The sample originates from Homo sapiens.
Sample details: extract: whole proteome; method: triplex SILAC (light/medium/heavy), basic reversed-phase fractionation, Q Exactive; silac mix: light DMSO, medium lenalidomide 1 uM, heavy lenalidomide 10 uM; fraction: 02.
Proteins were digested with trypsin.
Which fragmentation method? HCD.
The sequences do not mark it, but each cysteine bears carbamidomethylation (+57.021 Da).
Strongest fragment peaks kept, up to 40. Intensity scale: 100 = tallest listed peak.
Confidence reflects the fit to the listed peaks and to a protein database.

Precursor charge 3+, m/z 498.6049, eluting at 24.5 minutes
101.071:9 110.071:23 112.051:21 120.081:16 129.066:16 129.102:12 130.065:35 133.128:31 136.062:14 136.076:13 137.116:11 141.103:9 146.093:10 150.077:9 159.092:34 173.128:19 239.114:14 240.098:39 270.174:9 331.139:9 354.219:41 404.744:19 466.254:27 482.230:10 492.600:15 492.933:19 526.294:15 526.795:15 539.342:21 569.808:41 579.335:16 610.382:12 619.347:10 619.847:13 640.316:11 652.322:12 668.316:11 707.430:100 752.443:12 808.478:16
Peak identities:
707.43: y(6)
354.22: y(6)++
569.81: y(10)++
240.10: b(2)-NH3
159.09: Imm-W
110.07: Imm-H
539.34: y(4)
404.74: y(7)++
492.93: parent-NH3+++
808.48: y(7)
492.60: parent-H2O+++
526.80: y(9)++ 13C
526.29: y(9)++
239.11: b(2)-H2O
619.85: y(11)++ 13C
610.38: y(5)
129.10: y(1)-H2O
668.32: b(6)-H2O
482.23: b(5)-H2O
619.35: y(11)++
101.07: a(1)
331.14: int SGW
270.17: y(4)++
Ranked matches:
1. QQVSGWTPAHVRK (firm, 99%)
Modifications: none
Molecular formula: C66H104N22O18
Theoretical neutral mass: 1492.7899 Da
Mass error: +2.0 ppm
Share of listed intensity explained: 64%
Cleavages seen: 7 of 12
Protein match: Ribonuclease P protein subunit p38 (RPP38, P78345)
Species: Homo sapiens
Order not fixed by the main ion series: G5-W6, H10-K13